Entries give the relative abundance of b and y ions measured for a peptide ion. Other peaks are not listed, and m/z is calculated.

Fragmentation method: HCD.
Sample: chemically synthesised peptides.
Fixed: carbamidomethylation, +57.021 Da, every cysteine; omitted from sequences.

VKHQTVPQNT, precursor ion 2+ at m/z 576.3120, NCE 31
120.066 21 y1+
234.108 19 y2+
459.220 99 y4+
459.761 14 b8++
516.783 35 b9++
693.404 100 b6+
918.516 24 b8+

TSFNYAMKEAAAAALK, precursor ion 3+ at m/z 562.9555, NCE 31
147.113 14 y1+
189.087 58 b2+
260.197 2 y2+
336.155 3 b3+
436.764 6 y9++
450.198 10 b4+
502.284 18 y10++
537.802 34 y11++
613.262 9 b5+
619.334 47 y12++
676.356 67 y13++
684.299 14 b6+
749.890 100 y14++
793.406 37 y15++
815.339 7 b7+
872.520 60 y9+
1003.560 52 y10+
1074.598 36 y11+
1237.661 10 y12+
1351.704 2 y13+

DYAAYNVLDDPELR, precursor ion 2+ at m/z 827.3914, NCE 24
175.119 7 y1+
279.098 42 b2+
288.203 7 y2+
350.135 80 b3+
417.246 1 y3+
421.172 60 b4+
514.298 63 y4+
535.777 1 y9++
584.235 18 b5+
617.309 4 y10++
629.325 26 y5+
652.828 2 y11++
688.346 5 y12++
698.278 9 b6+
744.352 50 y6+
797.346 31 b7+
857.436 100 y7+
910.430 5 b8+
956.505 32 y8+
1025.457 1 b9+
1070.548 59 y9+
1140.484 1 b10+
1233.611 45 y10+
1304.648 19 y11+
1375.685 6 y12+

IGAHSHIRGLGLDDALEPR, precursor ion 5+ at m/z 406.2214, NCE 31
136.589 4 y2++
171.113 5 b2+
175.119 38 y1+
272.172 100 y2+
293.171 4 y5++
367.209 1 b11+++
379.209 6 b4+
401.214 28 y3+
436.746 2 b8++
443.246 7 b13+++
465.257 6 b9++
466.241 5 b5+
481.588 4 b14+++
514.298 16 y4+
521.286 2 y14+++
521.799 7 b10++
550.310 30 b11++
585.336 9 y5+
603.300 4 b6+
606.852 7 b12++
664.365 21 b13++
716.384 1 b7+
721.879 43 b14++
757.397 6 b15++

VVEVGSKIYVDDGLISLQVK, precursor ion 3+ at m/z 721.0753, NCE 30
147.113 17 y1+
199.144 96 b2+
246.181 19 y2+
328.187 69 b3+
344.224 5 y6++
374.240 15 y3+
427.255 8 b4+
487.324 23 y4+
574.356 100 y5+
681.351 3 b13++
687.440 92 y6+
699.404 3 b7+
795.959 6 y14++
800.524 12 y7+
812.488 14 b8+
839.475 3 y15++
857.545 34 y8+
867.985 30 y16++
917.520 29 y17++
972.572 24 y9+
975.551 13 b9+
982.041 57 y18++
1031.575 10 y19++
1087.599 45 y10+
1186.668 25 y11+
1349.731 34 y12+
1361.695 12 b13+
1462.815 14 y13+
1474.779 2 b14+

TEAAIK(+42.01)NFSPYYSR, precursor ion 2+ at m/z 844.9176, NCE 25
175.119 5 y1+
231.098 24 b2+
262.151 20 y2+
302.135 41 b3+
373.172 60 b4+
425.214 11 y3+
486.256 22 b5+
588.278 3 y4+
602.293 13 y9++
656.361 16 b6+
658.835 13 y10++
685.330 69 y5+
694.354 6 y11++
729.872 12 y12++
770.404 4 b7+
772.362 72 y6+
917.473 13 b8+
919.431 37 y7+
1004.505 7 b9+
1033.474 91 y8+
1203.579 100 y9+
1316.663 32 y10+
1387.700 16 y11+
1427.684 2 b12+
1458.738 8 y12+

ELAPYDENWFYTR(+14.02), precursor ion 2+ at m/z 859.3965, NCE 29
189.135 5 y1+
243.134 18 b2+
314.171 10 b3+
453.246 8 y3+
600.314 16 y4+
702.815 100 y10++
738.333 23 y11++
786.393 13 y5+
900.436 13 y6+
1029.479 8 y7+
1144.506 29 y8+
1307.569 17 y9+
1404.622 44 y10+
1475.659 3 y11+

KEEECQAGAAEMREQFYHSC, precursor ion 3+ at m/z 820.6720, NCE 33
179.048 91 y1+
258.145 22 b2+
266.081 100 y2+
387.187 16 b3+
402.663 3 b6++
403.139 91 y3+
438.182 3 b7++
466.693 3 b8++
502.211 3 b9++
516.230 11 b4+
566.203 16 y4+
629.261 14 y9++
676.261 8 b5+
729.300 6 y11++
764.819 5 y12++
793.330 16 y13++
804.319 9 b6+
810.343 8 b14++
828.848 14 y14++
874.372 23 b15++
875.356 22 b7+
892.878 6 y15++
947.907 30 b16++
972.893 12 y16++
1029.438 36 b17++
1166.457 8 y19++

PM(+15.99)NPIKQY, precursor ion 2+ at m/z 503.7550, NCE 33
182.081 100 y1+
245.095 95 b2+
310.140 21 y2+
359.138 80 b3+
381.711 6 y6++
413.218 26 b7++
438.235 46 y3+
456.191 27 b4+
551.319 5 y4+
569.275 51 b5+
648.372 39 y5+
697.370 30 b6+
762.414 19 y6+
825.429 3 b7+
909.450 10 y7+

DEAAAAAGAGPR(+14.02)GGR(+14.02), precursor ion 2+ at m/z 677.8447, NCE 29
189.135 4 y1+
245.077 7 b2+
303.178 4 y3+
316.114 17 b3+
349.706 1 y7++
378.217 4 y8++
387.151 11 b4+
413.736 5 y9++
449.254 4 y10++
458.188 11 b5+
484.773 1 y11++
520.291 4 y12++
529.225 9 b6+
555.810 34 y13++
600.262 1 b7+
620.331 100 y14++
627.369 2 y6+
657.284 3 b8+
755.427 4 y8+
826.464 5 y9+
897.501 4 y10+
968.538 4 y11+
1052.512 2 b12+
1166.555 4 b14+